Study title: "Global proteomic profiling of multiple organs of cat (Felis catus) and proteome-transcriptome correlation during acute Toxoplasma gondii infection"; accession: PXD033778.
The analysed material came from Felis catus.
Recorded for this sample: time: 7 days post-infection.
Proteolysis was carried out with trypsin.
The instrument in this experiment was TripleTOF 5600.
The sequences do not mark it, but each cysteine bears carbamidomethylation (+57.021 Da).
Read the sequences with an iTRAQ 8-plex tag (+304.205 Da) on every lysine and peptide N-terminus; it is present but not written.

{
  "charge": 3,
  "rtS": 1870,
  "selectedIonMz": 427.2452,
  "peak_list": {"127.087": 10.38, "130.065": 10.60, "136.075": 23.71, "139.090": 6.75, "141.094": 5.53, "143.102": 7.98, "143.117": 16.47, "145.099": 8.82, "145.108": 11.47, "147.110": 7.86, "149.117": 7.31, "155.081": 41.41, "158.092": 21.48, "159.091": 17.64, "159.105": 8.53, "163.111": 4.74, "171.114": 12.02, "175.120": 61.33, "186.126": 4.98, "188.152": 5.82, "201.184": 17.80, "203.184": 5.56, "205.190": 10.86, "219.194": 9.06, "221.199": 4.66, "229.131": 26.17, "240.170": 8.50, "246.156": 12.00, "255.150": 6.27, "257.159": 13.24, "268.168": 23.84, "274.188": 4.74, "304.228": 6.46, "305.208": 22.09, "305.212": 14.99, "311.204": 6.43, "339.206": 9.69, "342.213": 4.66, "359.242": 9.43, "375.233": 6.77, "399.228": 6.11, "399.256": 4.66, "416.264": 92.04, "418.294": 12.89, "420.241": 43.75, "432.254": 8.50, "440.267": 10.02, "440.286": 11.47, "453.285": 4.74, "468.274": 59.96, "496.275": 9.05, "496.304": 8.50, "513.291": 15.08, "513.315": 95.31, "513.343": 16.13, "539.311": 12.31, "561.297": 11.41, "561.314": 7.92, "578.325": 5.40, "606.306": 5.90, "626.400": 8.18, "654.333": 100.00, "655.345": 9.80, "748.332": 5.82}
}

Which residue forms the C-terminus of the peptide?
The residue is arginine (R).

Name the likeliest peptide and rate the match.
YADLPGIAR
Posterior probability: 99%
Lower-ranked matches: none close

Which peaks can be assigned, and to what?
y1 = 175.120; y2 = 246.156; y3 = 359.242; y4 = 416.264; y5 = 513.315; y5++ = 257.159; y6 = 626.400; b1 = 468.274; b2 = 539.311; b3 = 654.333; y1-NH3 = 158.092; y2-NH3 = 229.131; y3-NH3 = 342.213; y4-NH3 = 399.228; a1 = 440.286; int. PG-CO = 127.087; int. GI-CO = 143.117; int. PG = 155.081; int. GI = 171.114; int. LPG = 268.168; Imm-Y = 136.075; cleaved tag = 305.212

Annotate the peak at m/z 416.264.
At m/z 416.264: y4, corresponding to the last 4 residues (GIAR), charge 1+.

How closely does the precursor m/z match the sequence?
The calculated m/z equals 427.2486; accordingly, the error equals -7.9 ppm.

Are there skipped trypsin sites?
Missed sites: 0.

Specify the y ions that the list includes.
y1, y2, y3, y4, y5 and y6.